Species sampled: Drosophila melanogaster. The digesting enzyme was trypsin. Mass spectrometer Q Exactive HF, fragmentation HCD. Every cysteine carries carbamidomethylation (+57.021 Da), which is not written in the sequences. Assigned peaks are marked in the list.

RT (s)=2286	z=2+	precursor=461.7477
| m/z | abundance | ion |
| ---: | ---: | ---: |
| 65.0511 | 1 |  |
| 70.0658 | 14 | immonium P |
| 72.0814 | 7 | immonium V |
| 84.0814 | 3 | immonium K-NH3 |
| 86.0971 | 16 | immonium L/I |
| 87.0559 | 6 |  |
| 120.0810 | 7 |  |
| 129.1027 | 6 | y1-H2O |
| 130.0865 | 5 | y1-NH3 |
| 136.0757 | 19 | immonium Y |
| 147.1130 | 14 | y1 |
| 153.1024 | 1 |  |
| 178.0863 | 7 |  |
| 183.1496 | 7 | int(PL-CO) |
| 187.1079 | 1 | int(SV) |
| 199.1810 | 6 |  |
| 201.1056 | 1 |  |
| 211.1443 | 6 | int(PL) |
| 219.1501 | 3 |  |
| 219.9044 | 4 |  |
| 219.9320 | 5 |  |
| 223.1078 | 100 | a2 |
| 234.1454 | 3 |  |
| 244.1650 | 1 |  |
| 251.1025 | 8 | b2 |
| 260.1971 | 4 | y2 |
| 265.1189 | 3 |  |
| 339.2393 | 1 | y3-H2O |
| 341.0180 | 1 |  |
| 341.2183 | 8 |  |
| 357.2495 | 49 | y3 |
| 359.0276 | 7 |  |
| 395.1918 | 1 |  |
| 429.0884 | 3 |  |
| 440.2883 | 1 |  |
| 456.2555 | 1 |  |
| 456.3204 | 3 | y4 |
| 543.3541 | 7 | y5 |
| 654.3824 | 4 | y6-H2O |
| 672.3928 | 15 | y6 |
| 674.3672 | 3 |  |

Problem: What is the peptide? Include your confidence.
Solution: SYESVPLK - high, 99%

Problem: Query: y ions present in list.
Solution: y1, y2, y3, y4, y5 and y6.